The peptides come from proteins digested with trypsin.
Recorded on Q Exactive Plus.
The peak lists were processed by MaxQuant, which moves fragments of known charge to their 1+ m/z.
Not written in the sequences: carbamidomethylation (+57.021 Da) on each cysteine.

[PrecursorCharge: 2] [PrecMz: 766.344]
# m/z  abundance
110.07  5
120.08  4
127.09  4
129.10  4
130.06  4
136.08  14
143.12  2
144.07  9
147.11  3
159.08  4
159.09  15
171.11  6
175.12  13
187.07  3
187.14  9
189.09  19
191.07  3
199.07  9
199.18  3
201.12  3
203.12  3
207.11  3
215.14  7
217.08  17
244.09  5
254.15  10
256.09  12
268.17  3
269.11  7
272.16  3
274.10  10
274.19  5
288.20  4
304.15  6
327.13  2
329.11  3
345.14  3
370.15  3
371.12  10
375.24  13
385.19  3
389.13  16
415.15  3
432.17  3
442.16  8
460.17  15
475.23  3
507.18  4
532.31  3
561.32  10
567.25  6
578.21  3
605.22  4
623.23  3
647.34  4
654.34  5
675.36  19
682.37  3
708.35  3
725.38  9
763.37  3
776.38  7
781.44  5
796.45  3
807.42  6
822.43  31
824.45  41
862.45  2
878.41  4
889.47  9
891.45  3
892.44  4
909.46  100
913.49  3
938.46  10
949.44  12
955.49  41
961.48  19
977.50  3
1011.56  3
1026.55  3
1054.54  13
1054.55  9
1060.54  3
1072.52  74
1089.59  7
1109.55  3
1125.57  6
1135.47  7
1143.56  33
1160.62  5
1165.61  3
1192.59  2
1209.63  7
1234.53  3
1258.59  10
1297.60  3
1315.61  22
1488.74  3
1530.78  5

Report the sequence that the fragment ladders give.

Precursor m/z 766.344 at 2+ works out to 1530.673 Da neutral mass.

y ladder as read from the C-terminus, with water plus a proton (19.018) as the base:
y1 175.12: +156.10 = R
y2 288.20: +113.08 = L/I
y3 375.24: +87.04 = S
y4 561.32: +186.08 = W
y5 675.36: +114.04 = N
y6 822.43: +147.07 = F
y7 909.46: +87.03 = S
y8 1072.52: +163.06 = Y
y9 1143.56: +71.04 = A
y10 1258.59: +115.03 = D
y11 1315.61: +57.02 = G
Last y ion to MH+: 216.07 = a mass that would fit D + T, or E + S

b ions read from the N-terminal end; the starting point is a proton (1.007):
b2 217.08: +216.07 = a mass that would fit D + T, or E + S
b3 274.10: +57.02 = G
b4 389.13: +115.03 = D
b5 460.17: +71.04 = A
b6 623.23: +163.06 = Y

Partial sequence: [216.07 Da]GDAYSFNWSLR. Any L could be I.

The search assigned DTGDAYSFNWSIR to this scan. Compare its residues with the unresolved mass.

DT weighs 216.075, for the gap of 216.07.
Peptide mass: 1530.674 Da (calculated).

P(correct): 0.99
Peak assignments: 120.08 -> Imm-F, 136.08 -> Imm-Y, 159.08 -> internal-TG, 159.09 -> Imm-W, 175.12 -> y(1), 187.07 -> internal-DA, 189.09 -> a(2), 199.07 -> b(2)-H2O, 201.12 -> internal-SI, 217.08 -> b(2), 244.09 -> internal-GDA, 256.09 -> b(3)-H2O, 274.10 -> b(3), 288.20 -> y(2), 345.14 -> internal-TGDA, 371.12 -> b(4)-H2O, 375.24 -> y(3), 389.13 -> b(4), 432.17 -> a(5), 442.16 -> b(5)-H2O, 460.17 -> b(5), 561.32 -> y(4), 605.22 -> b(6)-H2O, 623.23 -> b(6), 675.36 -> y(5), 822.43 -> y(6), 891.45 -> y(7)-H2O, 909.46 -> y(7), 1072.52 -> y(8), 1143.56 -> y(9), 1258.59 -> y(10), 1297.60 -> y(11)-H2O, 1315.61 -> y(11)